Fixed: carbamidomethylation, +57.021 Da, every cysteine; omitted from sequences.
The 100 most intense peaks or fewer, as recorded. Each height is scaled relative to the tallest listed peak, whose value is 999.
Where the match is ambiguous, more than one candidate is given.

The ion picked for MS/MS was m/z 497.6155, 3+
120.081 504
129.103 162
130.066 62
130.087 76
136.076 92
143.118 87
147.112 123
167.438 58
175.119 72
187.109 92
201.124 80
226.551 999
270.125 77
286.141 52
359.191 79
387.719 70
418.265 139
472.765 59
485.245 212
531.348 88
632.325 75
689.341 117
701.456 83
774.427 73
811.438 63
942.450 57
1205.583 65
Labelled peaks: 147.112 -> y1 +K; 418.265 -> y4 +LSA; 531.348 -> y5 +I; 701.456 -> y7 +GL; 485.245 -> b5; 689.341 -> b7 +FG; 129.103 -> y1-18; 130.087 -> y1-17; 201.124 -> y2-17; 120.081 -> immonium F
Possible sequences:
1. DRAAAFGTGLILSAK (0.99)
Elemental formula: C66H111N19O20
Theoretical neutral mass: 1489.8253 Da
Mass error: -0.4 ppm
Bonds covered: 6 of 14
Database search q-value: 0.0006
Neutral mass: 1489.825 Da

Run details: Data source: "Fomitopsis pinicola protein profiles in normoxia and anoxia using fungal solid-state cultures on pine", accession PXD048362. In terms of species, the sample is from Fomitopsis pinicola. The digestion used trypsin. Spectra from Orbitrap Exploris 480.